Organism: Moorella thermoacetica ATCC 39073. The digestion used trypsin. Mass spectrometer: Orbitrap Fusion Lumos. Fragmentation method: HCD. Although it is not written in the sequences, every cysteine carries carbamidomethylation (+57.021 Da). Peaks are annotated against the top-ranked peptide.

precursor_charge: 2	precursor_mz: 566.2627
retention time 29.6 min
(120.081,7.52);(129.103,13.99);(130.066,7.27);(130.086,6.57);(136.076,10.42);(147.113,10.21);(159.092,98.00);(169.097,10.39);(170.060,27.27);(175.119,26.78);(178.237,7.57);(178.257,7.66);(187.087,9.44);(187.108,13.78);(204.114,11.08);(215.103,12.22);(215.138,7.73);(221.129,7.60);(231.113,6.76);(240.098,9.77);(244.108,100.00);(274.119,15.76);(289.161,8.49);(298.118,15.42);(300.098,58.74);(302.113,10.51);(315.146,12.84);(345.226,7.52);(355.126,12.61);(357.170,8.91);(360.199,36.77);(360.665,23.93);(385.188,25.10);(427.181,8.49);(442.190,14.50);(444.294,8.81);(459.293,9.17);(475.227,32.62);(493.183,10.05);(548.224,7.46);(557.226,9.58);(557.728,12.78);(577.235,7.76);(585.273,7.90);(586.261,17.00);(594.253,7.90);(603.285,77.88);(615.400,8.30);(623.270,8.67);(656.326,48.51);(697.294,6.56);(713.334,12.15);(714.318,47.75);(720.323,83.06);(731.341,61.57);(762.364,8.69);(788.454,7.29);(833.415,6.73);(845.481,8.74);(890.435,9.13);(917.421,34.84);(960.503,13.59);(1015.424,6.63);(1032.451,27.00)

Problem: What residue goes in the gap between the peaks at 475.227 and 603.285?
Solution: Gap 128.058: glutamine (Q), residue mass 128.059.

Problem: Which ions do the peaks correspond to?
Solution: 175.119 -> y1, 289.161 -> y2, 360.199 -> y3, 475.227 -> y4, 603.285 -> y5, 731.341 -> y6, 917.421 -> y7, 1032.451 -> y8, 215.103 -> b2, 585.273 -> y5-H2O, 586.261 -> y5-NH3, 713.334 -> y6-H2O, 714.318 -> y6-NH3, 357.170 -> y6-H2O²⁺, 1015.424 -> y8-NH3, 187.108 -> a2, 274.119 -> internal DW-CO, 302.113 -> internal DW, 315.146 -> internal WQ, 159.092 -> immonium W

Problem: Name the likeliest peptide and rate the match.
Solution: VDWQQDANR
Chance of being right: 99%

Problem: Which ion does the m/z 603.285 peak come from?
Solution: The ion y5 gives the peak at m/z 603.285; it corresponds to the last 5 residues (QDANR), charge 1+.

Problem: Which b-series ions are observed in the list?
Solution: b2.

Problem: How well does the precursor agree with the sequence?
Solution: By calculation the m/z is 566.2625, which means an error of +0.3 ppm.